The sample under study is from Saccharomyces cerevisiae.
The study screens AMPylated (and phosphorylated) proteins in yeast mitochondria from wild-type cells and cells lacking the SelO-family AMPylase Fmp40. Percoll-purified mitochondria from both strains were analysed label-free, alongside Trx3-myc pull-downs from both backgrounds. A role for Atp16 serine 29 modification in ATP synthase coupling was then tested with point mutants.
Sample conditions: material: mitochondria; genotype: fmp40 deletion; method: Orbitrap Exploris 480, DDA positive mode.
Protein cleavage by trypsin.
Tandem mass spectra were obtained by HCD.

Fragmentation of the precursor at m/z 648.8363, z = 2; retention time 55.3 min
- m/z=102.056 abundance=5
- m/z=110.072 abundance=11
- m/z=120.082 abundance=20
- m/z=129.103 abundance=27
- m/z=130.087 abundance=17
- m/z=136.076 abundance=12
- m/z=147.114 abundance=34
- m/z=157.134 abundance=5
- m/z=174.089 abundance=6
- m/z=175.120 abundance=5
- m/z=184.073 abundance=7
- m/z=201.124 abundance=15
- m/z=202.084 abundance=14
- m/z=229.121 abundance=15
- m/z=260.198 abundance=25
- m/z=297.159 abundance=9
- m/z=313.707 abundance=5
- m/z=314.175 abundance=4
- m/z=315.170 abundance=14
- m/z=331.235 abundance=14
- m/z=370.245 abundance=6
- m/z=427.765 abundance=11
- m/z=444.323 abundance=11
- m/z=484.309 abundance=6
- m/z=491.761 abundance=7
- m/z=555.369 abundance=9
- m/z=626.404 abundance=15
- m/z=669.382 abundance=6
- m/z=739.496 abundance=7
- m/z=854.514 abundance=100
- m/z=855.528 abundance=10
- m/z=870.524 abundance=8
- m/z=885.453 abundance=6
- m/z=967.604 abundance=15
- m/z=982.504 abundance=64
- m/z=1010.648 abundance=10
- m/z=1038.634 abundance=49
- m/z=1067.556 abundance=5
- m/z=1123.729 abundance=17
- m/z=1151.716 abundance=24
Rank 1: NSIPSEFAYLR
P(correct): 99%
Modifications: none | Monoisotopic mass: 1295.6510 Da | Mass error: +5.4 ppm | Share of listed intensity explained: 27% | Cleavages seen: 5 of 10 | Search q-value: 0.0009 | Source protein: Protein PET130 (PET130, P47065) | Protein positions: 191-201 | Neutral mass: 1295.658 Da
Ion assignments:
- imm(E), 102.056
- imm(F), 120.082
- imm(Y), 136.076
- a2, 174.089
- y1, 175.120
- b2-H2O, 184.073
- b2, 202.084
- b3-H2O, 297.159
- b3, 315.170
- y8 2+, 491.761
- y5, 669.382
- y7, 885.453
- y8, 982.504